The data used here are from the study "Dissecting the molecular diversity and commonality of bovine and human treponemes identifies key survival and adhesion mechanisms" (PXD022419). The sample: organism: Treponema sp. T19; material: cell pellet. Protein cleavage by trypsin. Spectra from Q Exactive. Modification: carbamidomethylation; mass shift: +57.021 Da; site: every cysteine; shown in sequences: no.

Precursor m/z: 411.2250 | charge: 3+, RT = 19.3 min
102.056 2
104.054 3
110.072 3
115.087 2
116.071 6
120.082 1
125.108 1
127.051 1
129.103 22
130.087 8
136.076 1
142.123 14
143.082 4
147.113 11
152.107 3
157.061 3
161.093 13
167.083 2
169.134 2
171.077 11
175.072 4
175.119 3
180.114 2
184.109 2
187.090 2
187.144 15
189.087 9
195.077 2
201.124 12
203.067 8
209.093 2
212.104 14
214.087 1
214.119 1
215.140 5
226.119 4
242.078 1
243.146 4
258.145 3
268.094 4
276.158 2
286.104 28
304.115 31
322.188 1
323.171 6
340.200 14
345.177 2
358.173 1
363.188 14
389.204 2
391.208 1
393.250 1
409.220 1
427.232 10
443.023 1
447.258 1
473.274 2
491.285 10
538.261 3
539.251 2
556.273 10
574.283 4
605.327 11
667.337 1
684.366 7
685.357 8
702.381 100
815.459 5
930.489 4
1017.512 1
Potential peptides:
1. ITSDIPNKSEK, 99%
Formula: C52H90N14O20
Calculated monoisotopic mass: 1230.6456 Da
Precursor mass error: +6.2 ppm
Explained intensity: 78%
Bond coverage: 9 of 10
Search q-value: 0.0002
Protein: DNA-directed RNA polymerase subunit beta (rpoB, A0AA87NM94)
Position in protein: 805-815
Residues whose order the peaks leave open: I1-T2
Peaks accounted for: [(702.381, "y6+"), (304.115, "int TSD"), (286.104, "int TSD-H2O"), (129.103, "y1-H2O+"), (187.144, "a2+"), (212.104, "int PN"), (363.188, "y3+"), (340.200, "int PNK"), (161.093, "int TS-CO"), (605.327, "y5+"), (147.113, "y1+"), (171.077, "int TS-H2O"), (427.232, "int PNKS"), (491.285, "y4+"), (556.273, "int PNKSE"), (189.087, "int TS"), (203.067, "int SD"), (130.087, "y1-NH3+"), (685.357, "y6-NH3+"), (684.366, "y6-H2O+"), (215.140, "b2+"), (815.459, "y7+"), (930.489, "y8+"), (243.146, "int NK"), (175.072, "int SD-CO"), (258.145, "y2-H2O+"), (345.177, "y3-H2O+"), (276.158, "y2+"), (184.109, "int PN-CO"), (473.274, "y4-H2O+"), (102.056, "immonium E"), (1017.512, "y9+")]